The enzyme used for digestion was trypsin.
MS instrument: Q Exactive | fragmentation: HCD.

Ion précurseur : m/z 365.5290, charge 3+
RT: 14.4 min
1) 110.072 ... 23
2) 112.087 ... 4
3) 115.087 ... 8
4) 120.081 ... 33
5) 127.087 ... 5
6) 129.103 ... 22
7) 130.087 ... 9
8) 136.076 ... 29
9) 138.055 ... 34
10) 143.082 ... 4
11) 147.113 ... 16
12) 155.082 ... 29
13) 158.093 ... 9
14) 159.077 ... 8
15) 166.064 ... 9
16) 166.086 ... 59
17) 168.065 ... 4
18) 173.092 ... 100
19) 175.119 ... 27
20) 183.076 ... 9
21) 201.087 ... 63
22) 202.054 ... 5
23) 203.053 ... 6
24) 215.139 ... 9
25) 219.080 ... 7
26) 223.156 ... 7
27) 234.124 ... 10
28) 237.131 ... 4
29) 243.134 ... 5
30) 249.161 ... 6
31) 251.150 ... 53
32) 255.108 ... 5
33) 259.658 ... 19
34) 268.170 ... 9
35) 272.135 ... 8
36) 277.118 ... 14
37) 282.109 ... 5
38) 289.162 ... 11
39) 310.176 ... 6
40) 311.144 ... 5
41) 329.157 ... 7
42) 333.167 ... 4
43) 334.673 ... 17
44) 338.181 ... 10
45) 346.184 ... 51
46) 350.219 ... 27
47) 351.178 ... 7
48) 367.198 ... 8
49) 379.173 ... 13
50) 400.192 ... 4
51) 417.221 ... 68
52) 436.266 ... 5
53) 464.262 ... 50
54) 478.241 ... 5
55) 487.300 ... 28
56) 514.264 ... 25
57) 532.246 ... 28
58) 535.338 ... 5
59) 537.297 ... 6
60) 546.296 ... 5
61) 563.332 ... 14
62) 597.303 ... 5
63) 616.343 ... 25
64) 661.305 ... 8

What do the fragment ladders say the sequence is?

For precursor m/z 365.5290 and charge 3+: neutral mass 1093.565 Da.

y series | from C-terminus | start H2O + H+ (19.018):
y1 175.119: +156.101 = R
y2 289.162: +114.043 = N
y3 346.184: +57.022 = G
y4 417.221: +71.037 = A
y5 532.246: +115.025 = D
The whole peptide (MH+) lies 562.33 above the last y ion, matching an open gap

From the N-terminus, the b series, with one proton (1.007) as its origin:
b2 251.150: +250.143 = a gap consistent with H + L/I
b3 350.219: +99.069 = V
b4 464.262: +114.043 = N
b5 563.332: +99.070 = V

These singly charged ions give only part of the sequence: <250.143>VNVDAGNR.

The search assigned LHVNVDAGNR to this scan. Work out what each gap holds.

250.143 = LH (calculated 250.143)
The peptide's calculated mass is 1093.563 Da.

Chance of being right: 0.99
Ions assigned: [(417.221, "y4"), (251.150, "b2"), (346.184, "y3"), (464.262, "b4"), (532.246, "y5"), (175.119, "y1"), (350.219, "b3"), (110.072, "immonium H"), (563.332, "b5"), (289.162, "y2"), (158.093, "y1-NH3"), (272.135, "y2-NH3"), (329.157, "y3-NH3"), (351.178, "int. HVN"), (223.156, "a2"), (436.266, "a4"), (535.338, "a5"), (112.087, "immonium R-NH3"), (400.192, "y4-NH3")]